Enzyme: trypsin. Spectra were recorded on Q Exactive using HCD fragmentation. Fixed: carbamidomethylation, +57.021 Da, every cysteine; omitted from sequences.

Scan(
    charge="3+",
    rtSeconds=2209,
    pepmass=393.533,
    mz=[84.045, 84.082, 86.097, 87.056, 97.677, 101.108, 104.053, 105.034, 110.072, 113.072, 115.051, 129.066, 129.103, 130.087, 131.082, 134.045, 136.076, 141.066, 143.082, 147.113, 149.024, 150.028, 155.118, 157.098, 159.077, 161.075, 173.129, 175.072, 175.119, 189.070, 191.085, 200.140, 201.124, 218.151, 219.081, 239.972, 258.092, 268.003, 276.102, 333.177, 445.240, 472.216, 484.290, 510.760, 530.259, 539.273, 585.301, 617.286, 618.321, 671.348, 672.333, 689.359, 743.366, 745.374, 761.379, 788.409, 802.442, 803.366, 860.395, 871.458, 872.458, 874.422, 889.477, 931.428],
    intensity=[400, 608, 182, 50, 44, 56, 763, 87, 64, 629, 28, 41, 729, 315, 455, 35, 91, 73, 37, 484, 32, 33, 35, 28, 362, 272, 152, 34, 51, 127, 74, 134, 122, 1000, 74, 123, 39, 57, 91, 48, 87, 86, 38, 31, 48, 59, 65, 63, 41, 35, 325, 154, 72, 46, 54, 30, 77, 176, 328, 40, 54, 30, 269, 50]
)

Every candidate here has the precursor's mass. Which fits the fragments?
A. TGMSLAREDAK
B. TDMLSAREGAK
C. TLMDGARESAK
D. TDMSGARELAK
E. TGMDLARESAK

Answer: A (TGMSLAREDAK). Matched ions (b and y): 11 for A, 3 for B, 5 for C, 3 for D and 9 for E.

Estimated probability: 0.99
What each peak is:
147.113 → y1
218.151 → y2
333.177 → y3
618.321 → y5
689.359 → y6
802.442 → y7
889.477 → y8
445.240 → y8++
510.760 → y9++
539.273 → y10++
159.077 → b2
129.103 → y1-H2O
130.087 → y1-NH3
200.140 → y2-H2O
201.124 → y2-NH3
671.348 → y6-H2O
672.333 → y6-NH3
871.458 → y8-H2O
141.066 → b2-H2O
131.082 → a2
161.075 → internal GM-CO
189.070 → internal GM
191.085 → internal MS-CO
219.081 → internal MS
258.092 → internal GMS-H2O
276.102 → internal GMS
472.216 → internal ARED
84.045 → immonium E-H2O
84.082 → immonium K-NH3
86.097 → immonium L/I
101.108 → immonium K
104.053 → immonium M